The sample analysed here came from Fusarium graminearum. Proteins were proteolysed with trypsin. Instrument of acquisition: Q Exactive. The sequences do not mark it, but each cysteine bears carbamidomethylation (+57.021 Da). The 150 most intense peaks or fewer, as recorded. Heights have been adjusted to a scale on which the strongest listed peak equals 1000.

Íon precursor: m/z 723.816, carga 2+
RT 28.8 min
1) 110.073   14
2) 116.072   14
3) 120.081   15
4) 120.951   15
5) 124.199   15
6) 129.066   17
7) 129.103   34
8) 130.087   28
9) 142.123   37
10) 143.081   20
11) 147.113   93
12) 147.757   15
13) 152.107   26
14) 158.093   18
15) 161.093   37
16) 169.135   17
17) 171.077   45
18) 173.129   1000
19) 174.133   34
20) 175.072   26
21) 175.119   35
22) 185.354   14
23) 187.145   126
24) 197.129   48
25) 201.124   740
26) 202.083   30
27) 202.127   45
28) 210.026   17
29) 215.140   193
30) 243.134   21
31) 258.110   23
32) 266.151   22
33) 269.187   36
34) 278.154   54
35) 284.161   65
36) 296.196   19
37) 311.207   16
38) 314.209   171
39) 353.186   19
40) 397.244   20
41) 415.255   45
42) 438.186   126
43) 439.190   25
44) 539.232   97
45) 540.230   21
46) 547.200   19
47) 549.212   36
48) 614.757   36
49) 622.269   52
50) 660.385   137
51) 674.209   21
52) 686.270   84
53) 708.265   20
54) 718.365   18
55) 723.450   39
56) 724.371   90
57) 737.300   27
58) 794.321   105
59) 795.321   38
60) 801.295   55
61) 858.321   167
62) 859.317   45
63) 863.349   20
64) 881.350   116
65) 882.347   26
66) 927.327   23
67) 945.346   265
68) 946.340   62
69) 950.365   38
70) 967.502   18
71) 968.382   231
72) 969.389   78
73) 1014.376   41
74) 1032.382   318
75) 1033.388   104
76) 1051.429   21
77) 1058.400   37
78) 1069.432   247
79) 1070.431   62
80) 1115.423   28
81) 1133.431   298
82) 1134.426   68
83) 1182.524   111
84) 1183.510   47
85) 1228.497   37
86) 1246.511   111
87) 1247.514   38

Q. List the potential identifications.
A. SILTSSGDM[Oxidation]TCMK (almost certain, 99%)

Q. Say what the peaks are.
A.
147.11	y1
278.15	y2
438.19	y3
539.23	y4
686.27	y5
801.30	y6
858.32	y7
945.35	y8
1032.38	y9
1133.43	y10
1246.51	y11
201.12	b2
314.21	b3
415.26	b4
129.10	y1-H2O
130.09	y1-NH3
622.27	y5-CH4SO
737.30	y6-CH4SO
794.32	y7-CH4SO
881.35	y8-CH4SO
968.38	y9-CH4SO
1014.38	y9-H2O
1069.43	y10-CH4SO
1115.42	y10-H2O
1182.52	y11-CH4SO
1228.50	y11-H2O
614.76	y11-H2O++
296.20	b3-H2O
397.24	b4-H2O
173.13	a2
175.07	internal-SS
187.15	internal-LT-CO
197.13	internal-LT-H2O
215.14	internal-LT
174.13	a2 isotope
202.13	b2 isotope
439.19	y3 isotope
540.23	y4 isotope
795.32	y7-CH4SO isotope
859.32	y7 isotope
882.35	y8-CH4SO isotope
969.39	y9-CH4SO isotope
1033.39	y9 isotope
1070.43	y10-CH4SO isotope
1134.43	y10 isotope
1247.51	y11 isotope

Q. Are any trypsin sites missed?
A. None were missed.

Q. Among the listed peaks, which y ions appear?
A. y1, y2, y3, y4, y5, y6, y7, y8, y9, y10 and y11.

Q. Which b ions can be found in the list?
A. b2, b3 and b4.